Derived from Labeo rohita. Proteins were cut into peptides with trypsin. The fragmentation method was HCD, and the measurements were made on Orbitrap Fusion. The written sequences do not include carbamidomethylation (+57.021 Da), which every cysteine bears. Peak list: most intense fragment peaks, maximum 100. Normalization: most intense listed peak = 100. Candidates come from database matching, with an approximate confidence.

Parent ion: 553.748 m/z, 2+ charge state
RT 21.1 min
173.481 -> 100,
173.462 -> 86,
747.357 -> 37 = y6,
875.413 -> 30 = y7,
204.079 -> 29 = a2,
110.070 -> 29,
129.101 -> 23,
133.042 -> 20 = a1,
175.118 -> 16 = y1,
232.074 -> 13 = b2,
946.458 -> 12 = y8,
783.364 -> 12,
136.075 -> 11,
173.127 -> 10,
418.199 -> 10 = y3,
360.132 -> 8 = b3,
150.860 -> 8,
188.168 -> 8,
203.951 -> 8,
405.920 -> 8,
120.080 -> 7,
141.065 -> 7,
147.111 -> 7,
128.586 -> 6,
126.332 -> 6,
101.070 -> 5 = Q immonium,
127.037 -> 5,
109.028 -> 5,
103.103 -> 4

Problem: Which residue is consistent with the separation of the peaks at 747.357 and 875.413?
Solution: gap=128.056; residue=glutamine (Q); residue mass=128.059

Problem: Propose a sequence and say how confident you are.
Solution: CAQSELNER
Probability correct: 0.99

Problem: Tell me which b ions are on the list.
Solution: b2 and b3.

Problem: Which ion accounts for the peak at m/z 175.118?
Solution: The ion observed at m/z 175.118 is y1. It represents the last residue (R), charge 1+.

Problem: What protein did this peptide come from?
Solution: Keratin, type I cytoskeletal 18 (H4Q32_002545, A0ABQ8MNC7), residues 283 to 291.